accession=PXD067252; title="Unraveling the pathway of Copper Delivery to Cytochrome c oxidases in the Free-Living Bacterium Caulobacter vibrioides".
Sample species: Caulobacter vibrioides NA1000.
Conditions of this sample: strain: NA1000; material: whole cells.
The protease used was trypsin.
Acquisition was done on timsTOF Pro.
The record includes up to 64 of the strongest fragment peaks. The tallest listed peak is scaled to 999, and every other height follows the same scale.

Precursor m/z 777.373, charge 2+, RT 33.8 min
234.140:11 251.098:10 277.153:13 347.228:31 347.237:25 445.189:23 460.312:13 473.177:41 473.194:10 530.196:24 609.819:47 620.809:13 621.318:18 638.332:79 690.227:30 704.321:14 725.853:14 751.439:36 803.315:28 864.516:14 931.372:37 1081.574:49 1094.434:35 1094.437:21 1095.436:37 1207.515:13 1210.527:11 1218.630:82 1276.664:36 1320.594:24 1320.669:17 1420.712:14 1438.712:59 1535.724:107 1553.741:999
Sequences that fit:
  DYGHGC(+57.02)LGAYIISK | 0.99
Mods: carbamidomethylation on C6
Elemental formula: C69H104N18O21S
Cleavages seen: 12 of 13
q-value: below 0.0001
Source protein: Phosphoenolpyruvate carboxylase (ppc, Q9A871)
Residues: 486-499
Observed mass: 1552.731 Da
Fragment ions:
251.098,a2
347.228,y3
460.312,y4
473.177,b4
530.196,b5
609.819,y11++
638.332,y12++
690.227,b6
704.321,b13++
751.439,y7
803.315,b7
864.516,y8
931.372,b9
1081.574,y10
1094.437,b10
1207.515,b11
1218.630,y11
1320.594,b12
1420.712,y13-H2O
1438.712,y13
1553.741,precursor